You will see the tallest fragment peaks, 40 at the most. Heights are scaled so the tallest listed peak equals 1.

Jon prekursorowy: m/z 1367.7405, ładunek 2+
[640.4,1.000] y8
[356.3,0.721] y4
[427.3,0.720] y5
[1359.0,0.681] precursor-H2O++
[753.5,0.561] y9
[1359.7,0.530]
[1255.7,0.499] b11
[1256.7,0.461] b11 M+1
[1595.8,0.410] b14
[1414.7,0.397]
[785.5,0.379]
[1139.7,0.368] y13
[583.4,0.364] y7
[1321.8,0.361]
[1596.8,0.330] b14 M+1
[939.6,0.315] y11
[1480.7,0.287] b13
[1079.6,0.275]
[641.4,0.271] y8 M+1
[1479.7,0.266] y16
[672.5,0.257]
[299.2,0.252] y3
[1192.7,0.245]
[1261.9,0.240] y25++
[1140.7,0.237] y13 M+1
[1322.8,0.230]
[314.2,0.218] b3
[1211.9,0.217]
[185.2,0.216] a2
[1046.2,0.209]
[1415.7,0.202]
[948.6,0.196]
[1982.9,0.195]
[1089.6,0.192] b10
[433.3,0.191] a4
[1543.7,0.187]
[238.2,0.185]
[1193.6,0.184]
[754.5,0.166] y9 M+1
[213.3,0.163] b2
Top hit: VLTFALSEEVR[Label:13C(6)15N(4)]PQDTVSVIGGVAGGSK[Label:13C(6)15N(2)] - 0.99
Modified residues: a heavy SILAC label on R11 and a heavy SILAC label on K27
Molecular formula: C107[13C]12H198N26[15N]6O40
Monoisotopic mass: 2733.4668 Da
Precursor error: -0.1 ppm
Protein: Puromycin-sensitive aminopeptidase (NPEPPS, P55786)
Position in protein: 795-821
Stretches of unproven order: V1-L2, F4-V10, P12-Q13, T15-V16, S17-V18, G21-V22, G25-K27

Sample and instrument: The sample was sourced from Homo sapiens. Instrument of acquisition: Orbitrap Fusion. Expect fragment mass errors of up to 0.5 m/z.